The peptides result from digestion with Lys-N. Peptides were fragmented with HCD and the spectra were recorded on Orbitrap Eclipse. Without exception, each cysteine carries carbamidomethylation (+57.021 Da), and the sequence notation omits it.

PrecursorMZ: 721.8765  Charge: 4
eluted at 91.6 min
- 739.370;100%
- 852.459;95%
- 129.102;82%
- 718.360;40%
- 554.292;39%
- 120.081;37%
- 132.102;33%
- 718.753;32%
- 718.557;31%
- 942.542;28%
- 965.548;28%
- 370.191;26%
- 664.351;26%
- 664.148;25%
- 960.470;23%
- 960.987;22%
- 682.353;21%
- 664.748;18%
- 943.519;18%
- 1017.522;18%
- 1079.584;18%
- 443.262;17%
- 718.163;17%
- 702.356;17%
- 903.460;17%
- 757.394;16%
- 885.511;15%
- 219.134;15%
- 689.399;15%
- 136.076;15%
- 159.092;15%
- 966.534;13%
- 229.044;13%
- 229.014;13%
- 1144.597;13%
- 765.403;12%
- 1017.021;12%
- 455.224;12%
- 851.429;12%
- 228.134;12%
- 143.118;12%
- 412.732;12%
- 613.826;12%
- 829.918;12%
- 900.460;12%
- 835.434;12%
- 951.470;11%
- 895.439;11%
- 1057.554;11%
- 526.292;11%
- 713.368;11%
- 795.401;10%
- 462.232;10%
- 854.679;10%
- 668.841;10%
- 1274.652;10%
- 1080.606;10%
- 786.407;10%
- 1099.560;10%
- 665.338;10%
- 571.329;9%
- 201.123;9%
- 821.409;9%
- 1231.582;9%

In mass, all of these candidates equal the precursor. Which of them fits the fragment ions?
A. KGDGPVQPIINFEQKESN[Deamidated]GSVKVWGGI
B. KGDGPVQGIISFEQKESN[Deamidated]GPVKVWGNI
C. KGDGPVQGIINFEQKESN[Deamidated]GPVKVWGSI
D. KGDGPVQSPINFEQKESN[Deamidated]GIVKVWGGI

The answer is C, KGDGPVQGIINFEQKESN[Deamidated]GPVKVWGSI. Count the b and y ions that match: 6 for A, 11 for B, 24 for C and 5 for D.

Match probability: 0.98
What each peak is: 120.081 is imm(F) | 132.102 is y1 | 159.092 is imm(W) | 201.123 is y2-H2O | 219.134 is y2 | 228.134 is VQ internal | 370.191 is b8++ | 443.262 is y8++ | 455.224 is b5 | 462.232 is y4 | 554.292 is b6 | 613.826 is b12++ | 664.351 is b7-H2O | 665.338 is b7-NH3 | 682.353 is b7 | 689.399 is y6 | 739.370 is b8 | 765.403 is y14++ | 821.409 is y15-NH3++ | 829.918 is y15++ | 835.434 is b9-NH3 | 852.459 is b9 | 885.511 is y8 | 900.460 is y25+++ | 903.460 is y16++ | 942.542 is y9 | 951.470 is y17-H2O++ | 960.470 is y17++ | 965.548 is b10 | 1017.021 is y18++ | 1017.522 is y18++ isotope | 1057.554 is y10 | 1079.584 is b11 | 1144.597 is y11